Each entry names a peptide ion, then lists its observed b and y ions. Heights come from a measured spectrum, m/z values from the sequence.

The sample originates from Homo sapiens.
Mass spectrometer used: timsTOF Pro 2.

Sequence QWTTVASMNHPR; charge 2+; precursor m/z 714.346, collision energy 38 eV
741.346	508	y6
812.383	508	y7
911.452	418	y8
1012.499	999	y9
1113.547	327	y10

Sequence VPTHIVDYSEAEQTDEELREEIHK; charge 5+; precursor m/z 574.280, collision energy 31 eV
381.711	540	b7++
435.235	450	b4
462.767	658	y7++
463.243	744	b8++
526.298	605	y4
548.319	999	b5
591.809	545	y9++
647.388	463	b6
649.323	493	y10++
671.320	372	b12++
699.847	658	y11++
762.414	281	b7
763.876	350	y12++
924.526	272	y7
925.478	428	b8
928.437	497	y15++
971.953	350	y16++
1012.510	333	b9
1141.552	454	b10
1160.532	380	y19++
1182.611	437	y9
1212.589	528	b11
1297.638	195	y10

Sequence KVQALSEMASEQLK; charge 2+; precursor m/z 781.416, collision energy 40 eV
356.229	908	b3
388.255	999	y3
540.350	993	b5
604.330	753	y5
675.367	642	y6
806.408	409	y7
935.450	500	y8
958.503	441	b9
1022.482	545	y9
1135.566	370	y10
1206.604	610	y11

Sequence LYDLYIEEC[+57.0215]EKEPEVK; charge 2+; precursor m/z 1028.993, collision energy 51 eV
246.181	418	y2
277.155	307	b2
392.182	314	b3
505.266	999	b4
601.319	218	y5
781.413	255	b6
858.457	366	y7
910.456	215	b7
1018.487	163	y8
1276.573	96	y10
1585.709	255	b12

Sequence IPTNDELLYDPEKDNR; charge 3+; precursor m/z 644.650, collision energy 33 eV
289.162	464	y2
379.693	530	y6++
437.207	708	y7++
532.284	638	y4
541.262	417	b5
575.280	600	y9++
631.822	835	y10++
661.326	999	y5
670.304	520	b6
696.344	530	y11++
758.379	657	y6
783.388	150	b7
810.879	750	y13++
861.402	567	y14++
873.406	399	y7
896.472	324	b8
909.929	385	y15++
1036.469	127	y8
1149.553	563	y9
1262.638	174	y10

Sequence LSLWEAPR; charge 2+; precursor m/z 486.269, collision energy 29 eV
343.209	761	y3
472.251	999	y4
658.331	589	y5
771.415	511	y6
858.447	297	y7

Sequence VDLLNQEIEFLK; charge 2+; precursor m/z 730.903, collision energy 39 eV
328.187	999	b3
407.265	429	y3
536.308	341	y4
555.314	306	b5
649.392	147	y5
778.435	623	y6
906.493	405	y7
1020.536	640	y8
1133.620	540	y9
1361.731	341	y11

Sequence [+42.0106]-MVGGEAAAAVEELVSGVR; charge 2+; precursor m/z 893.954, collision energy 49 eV
273.127	474	b2
387.170	731	b4
418.241	541	y4
516.212	112	b5
517.309	508	y5
587.249	999	b6
630.393	279	y6
658.286	569	b7
729.324	497	b8
759.436	603	y7
888.479	748	y8
987.547	904	y9
1058.584	686	y10
1129.621	569	y11
1200.658	686	y12
1271.695	380	y13